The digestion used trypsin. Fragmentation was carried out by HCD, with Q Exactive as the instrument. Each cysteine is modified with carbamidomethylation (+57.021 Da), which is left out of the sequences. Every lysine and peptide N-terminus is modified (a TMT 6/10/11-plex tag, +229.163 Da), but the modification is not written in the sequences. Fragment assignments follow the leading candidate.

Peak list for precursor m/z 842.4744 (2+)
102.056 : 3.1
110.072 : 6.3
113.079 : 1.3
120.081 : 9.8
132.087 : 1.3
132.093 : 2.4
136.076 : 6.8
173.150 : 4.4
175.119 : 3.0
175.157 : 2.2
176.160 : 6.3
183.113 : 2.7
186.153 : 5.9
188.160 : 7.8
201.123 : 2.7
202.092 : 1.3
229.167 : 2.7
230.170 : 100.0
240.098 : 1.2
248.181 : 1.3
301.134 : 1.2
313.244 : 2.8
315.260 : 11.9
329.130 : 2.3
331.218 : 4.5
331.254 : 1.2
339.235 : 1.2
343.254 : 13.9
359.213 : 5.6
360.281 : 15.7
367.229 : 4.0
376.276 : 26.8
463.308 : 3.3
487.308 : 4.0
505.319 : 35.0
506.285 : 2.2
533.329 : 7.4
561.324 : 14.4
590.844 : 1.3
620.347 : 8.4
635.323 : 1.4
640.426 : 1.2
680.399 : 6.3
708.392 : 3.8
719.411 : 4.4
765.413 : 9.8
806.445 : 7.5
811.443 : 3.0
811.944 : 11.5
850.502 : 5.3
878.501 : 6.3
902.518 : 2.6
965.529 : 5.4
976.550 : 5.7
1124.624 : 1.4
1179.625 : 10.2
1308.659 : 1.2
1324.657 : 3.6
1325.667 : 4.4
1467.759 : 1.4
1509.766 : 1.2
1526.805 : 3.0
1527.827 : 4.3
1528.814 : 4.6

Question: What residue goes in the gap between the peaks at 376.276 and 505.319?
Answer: The match is glutamate (E): gap 129.043, residue mass 129.043.

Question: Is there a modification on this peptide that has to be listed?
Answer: Yes, the peptide carries dioxidation on W2.

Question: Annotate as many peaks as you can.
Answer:
m/z 376.276: y1 +K
m/z 505.319: y2 +E
m/z 620.347: y3 +D
m/z 719.411: y4 +V
m/z 806.445: y5 +S
m/z 976.550: y7 +GL
m/z 343.254: b1 +L
m/z 561.324: b2 +W[Dioxidation]
m/z 708.392: b3 +F
m/z 765.413: b4 +G
m/z 878.501: b5 +L
m/z 965.529: b6 +S
m/z 1179.625: b8 +VD
m/z 1308.659: b9 +E
m/z 487.308: y2-H2O
m/z 1324.657: y9-NH3
m/z 315.260: a1
m/z 533.329: a2
m/z 680.399: a3
m/z 850.502: a5
m/z 183.113: int LS-H2O
m/z 201.123: int LS
m/z 102.056: immonium E
m/z 120.081: immonium F
m/z 230.170: intact tag
m/z 1325.667: y9-NH3 iso1

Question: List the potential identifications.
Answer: LW[Dioxidation]FGLSVDEK (highly likely, 90%)

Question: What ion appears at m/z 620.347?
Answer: That peak, m/z 620.347, is y3: the last 3 residues (DEK), charge 1+.